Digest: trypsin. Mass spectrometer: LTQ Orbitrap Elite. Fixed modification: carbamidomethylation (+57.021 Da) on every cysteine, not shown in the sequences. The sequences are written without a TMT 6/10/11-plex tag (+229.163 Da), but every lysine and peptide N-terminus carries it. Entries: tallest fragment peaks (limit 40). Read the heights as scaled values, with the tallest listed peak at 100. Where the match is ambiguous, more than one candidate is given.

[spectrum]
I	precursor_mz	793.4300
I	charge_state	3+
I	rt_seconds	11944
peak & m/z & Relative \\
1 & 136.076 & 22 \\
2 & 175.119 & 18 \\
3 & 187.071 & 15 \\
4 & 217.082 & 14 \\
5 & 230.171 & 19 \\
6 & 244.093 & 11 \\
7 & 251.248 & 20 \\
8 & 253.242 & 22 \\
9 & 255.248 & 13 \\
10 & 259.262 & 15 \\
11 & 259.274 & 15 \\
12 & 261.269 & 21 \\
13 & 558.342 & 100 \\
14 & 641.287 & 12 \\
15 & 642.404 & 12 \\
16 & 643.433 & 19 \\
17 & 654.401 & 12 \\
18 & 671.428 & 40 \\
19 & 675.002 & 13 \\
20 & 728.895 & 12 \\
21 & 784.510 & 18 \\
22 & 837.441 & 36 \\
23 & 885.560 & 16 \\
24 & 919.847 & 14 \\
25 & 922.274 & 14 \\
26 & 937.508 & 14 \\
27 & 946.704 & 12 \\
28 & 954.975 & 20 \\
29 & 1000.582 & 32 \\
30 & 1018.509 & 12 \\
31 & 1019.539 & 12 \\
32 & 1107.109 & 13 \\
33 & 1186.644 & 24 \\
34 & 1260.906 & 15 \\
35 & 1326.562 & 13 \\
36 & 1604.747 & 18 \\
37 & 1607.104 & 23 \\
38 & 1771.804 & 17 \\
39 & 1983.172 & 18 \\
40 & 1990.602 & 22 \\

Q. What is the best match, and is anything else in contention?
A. LSQILTDADQQVGYLISER
Est. probability: 0.99

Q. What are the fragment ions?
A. 558.342: b3, 671.428: b4, 837.441: y7, 1000.582: b7, 1186.644: b9, 136.076: imm. Y, 230.171: tag ion, 643.433: a4, 784.510: b5, 175.119: y1, 885.560: b6, 187.071: int. DA, 217.082: int. TD, 1018.509: y18++, 654.401: b4-NH3, 244.093: int. DQ